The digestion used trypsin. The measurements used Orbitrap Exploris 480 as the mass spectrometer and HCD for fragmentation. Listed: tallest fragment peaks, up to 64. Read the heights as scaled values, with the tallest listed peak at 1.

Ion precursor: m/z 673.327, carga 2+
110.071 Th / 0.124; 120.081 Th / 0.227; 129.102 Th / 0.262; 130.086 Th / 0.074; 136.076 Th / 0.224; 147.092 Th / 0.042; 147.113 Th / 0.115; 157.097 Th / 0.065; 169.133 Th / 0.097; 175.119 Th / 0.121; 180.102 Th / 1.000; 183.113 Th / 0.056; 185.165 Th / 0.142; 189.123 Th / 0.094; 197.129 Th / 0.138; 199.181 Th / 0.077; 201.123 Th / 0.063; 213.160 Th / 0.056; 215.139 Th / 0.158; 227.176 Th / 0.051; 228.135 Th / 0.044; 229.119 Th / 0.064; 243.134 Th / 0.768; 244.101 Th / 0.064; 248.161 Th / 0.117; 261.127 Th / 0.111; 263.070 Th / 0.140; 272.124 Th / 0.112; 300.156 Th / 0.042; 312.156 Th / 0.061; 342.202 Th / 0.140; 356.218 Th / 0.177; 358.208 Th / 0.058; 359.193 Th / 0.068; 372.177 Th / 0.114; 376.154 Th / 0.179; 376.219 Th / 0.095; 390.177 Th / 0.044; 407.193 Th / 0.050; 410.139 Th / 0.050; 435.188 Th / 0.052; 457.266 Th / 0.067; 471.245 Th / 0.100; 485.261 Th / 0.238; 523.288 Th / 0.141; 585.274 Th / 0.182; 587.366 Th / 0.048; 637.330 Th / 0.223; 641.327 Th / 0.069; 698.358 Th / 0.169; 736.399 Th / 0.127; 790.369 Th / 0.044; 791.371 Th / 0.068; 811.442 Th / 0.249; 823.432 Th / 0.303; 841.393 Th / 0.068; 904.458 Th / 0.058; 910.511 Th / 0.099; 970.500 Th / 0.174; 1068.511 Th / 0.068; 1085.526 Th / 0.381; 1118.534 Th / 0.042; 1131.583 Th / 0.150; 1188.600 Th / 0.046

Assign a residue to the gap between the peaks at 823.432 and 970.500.
The gap is 147.068, which matches phenylalanine (F), residue mass 147.068.

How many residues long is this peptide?
The peptide is 11 residues long.

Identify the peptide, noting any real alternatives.
1) LM[Oxidation]DFSVNFQTK: 0.99

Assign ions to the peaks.
y1 at 147.113; y2 at 248.161; y3 at 376.219; y4 at 523.288; y5 at 637.330; y6 at 736.399; y7 at 823.432; y8 at 970.500; y9 at 1085.526; b2 at 261.127; b3 at 376.154; y1-H2O at 129.102; y1-NH3 at 130.086; y3-H2O at 358.208; y3-NH3 at 359.193; b2-CH4SO at 197.129; b3-CH4SO at 312.156; prec-CH4SO²⁺ at 641.327; int. NFQ at 390.177; int. M[Oxidation]DF at 410.139; imm(F) at 120.081

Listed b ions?
b2 and b3.

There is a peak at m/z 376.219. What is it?
For m/z 376.219, the assignment is y3: the last 3 residues (QTK), charge 1+.

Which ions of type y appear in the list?
y1, y2, y3, y4, y5, y6, y7, y8 and y9.

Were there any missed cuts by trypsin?
Zero.